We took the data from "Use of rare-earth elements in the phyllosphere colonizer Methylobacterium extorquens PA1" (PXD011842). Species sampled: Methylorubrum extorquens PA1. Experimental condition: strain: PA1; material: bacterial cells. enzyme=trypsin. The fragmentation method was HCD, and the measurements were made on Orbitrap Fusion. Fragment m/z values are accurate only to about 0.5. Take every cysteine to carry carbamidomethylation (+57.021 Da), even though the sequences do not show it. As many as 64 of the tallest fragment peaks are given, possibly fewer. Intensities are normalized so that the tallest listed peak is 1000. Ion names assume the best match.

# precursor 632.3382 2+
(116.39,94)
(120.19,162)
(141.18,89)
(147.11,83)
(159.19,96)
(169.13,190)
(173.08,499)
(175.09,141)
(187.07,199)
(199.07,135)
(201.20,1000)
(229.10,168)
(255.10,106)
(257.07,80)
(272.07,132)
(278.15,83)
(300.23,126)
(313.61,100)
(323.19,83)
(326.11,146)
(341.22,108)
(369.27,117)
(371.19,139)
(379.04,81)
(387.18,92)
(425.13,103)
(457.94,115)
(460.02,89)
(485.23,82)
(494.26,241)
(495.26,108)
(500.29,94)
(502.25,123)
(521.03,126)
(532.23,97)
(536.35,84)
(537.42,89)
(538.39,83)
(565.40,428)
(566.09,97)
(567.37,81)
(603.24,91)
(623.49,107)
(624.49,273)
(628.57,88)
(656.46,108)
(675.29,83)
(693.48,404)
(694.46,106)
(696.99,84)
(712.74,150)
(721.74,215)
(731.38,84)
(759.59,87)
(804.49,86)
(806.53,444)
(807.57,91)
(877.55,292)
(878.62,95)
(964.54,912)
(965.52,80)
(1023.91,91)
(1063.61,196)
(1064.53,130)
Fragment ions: F immonium = 120.19, a2 = 173.08, y1 = 175.09, b2 = 201.20, b3 = 300.23, b4-H2O = 369.27, b4 = 387.18, y4 = 494.26, y4 isotope = 495.26, y5 = 565.40, precursor-H2O++ = 623.49, y6 = 693.48, y6 isotope = 694.46, y7 = 806.53, y7 isotope = 807.57, y8 = 877.55, y8 isotope = 878.62, y9 = 964.54, y9 isotope = 965.52, y10 = 1063.61, y10 isotope = 1064.53
Interpretation: SLVSALQAGFDR
Certainty: confident, 99%
Formula: C55H90N16O18; Calculated monoisotopic mass: 1262.6619 Da; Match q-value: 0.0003; Source protein: Protein translocase subunit SecD (secD, A0A1S1P3C0); Protein positions: 454-465; Observed mass: 1262.662 Da